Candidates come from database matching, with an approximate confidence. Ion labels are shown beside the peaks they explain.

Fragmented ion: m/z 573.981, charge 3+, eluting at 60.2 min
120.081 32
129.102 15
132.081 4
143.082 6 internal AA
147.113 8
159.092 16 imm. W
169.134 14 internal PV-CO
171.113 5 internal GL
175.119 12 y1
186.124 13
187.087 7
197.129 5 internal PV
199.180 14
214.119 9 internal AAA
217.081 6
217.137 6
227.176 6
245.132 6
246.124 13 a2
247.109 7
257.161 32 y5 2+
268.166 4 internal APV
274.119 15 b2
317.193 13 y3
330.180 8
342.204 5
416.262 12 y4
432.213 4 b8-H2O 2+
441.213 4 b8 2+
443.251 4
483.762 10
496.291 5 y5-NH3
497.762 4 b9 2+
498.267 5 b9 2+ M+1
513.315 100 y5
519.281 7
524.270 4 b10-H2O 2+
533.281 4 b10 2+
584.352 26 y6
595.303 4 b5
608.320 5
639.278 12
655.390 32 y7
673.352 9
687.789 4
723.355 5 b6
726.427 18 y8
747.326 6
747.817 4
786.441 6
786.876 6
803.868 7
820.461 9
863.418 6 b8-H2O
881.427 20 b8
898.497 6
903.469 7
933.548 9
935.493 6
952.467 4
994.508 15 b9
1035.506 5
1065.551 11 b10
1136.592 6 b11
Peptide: SWLAHQTGLAAAPVAAR - 0.99
Modified residues: none | Theoretical neutral mass: 1718.9216 Da | Share of listed intensity explained: 62% | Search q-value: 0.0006 | Observed mass: 1718.921 Da | Order not fixed by the main ion series: S1-W2, L3-H5, T7-G8

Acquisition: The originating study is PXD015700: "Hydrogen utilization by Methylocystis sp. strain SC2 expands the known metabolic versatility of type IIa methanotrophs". Organism: Methylocystis hydrogenophila. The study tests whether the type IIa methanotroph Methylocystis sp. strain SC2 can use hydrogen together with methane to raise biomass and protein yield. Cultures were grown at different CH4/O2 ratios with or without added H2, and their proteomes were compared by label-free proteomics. Experimental condition: strain: SC2; material: cells. The peptides result from digestion with trypsin. What were the spectra measured on? Q Exactive.